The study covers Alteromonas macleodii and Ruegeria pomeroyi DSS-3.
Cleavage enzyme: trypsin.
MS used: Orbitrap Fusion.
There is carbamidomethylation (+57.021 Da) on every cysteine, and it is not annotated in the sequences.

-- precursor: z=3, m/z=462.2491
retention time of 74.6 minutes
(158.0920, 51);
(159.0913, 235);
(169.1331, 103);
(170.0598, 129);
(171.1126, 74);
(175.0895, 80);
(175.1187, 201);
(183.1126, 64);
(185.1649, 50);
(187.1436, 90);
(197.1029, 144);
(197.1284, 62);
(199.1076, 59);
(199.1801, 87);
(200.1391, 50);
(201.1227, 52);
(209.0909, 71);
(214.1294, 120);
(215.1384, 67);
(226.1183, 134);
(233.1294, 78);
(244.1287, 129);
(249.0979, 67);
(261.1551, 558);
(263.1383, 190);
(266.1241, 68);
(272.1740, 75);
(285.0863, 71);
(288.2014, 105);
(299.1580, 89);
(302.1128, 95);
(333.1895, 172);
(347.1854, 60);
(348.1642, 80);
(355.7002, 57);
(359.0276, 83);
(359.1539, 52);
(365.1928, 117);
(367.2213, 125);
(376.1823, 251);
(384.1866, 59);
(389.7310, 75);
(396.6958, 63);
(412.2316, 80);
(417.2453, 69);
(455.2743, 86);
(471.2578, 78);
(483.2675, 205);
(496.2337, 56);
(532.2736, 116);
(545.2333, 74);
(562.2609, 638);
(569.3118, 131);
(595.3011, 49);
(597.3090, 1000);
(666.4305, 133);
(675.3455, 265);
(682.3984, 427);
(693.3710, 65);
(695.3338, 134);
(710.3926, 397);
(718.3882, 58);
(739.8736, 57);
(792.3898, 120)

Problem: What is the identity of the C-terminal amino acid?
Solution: Lysine, symbol K.

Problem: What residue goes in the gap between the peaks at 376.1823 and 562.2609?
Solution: The gap is 186.0786, which matches tryptophan (W), residue mass 186.0793.

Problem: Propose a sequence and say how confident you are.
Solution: GRPTANLLWDNK, 99%

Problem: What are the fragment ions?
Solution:
m/z 159.0913: immonium W
m/z 171.1126: int PT-CO
m/z 197.1029: b2-NH3
m/z 199.1076: int PT
m/z 214.1294: b2
m/z 233.1294: b5-H2O++
m/z 244.1287: y2-NH3
m/z 261.1551: y2
m/z 299.1580: b6++
m/z 302.1128: int WD
m/z 347.1854: b7-NH3++
m/z 355.7002: b7++
m/z 359.1539: y3-NH3
m/z 376.1823: y3
m/z 384.1866: int PTAN
m/z 412.2316: b4
m/z 455.2743: a5
m/z 483.2675: b5
m/z 545.2333: y4-NH3
m/z 562.2609: y4
m/z 569.3118: a6
m/z 597.3090: b6
m/z 675.3455: y5
m/z 682.3984: a7
m/z 693.3710: b7-NH3
m/z 710.3926: b7

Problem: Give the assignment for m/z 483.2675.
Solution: The ion observed at m/z 483.2675 is b5. It represents the first 5 residues (GRPTA), charge 1+.

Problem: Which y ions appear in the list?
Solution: y2, y3, y4 and y5.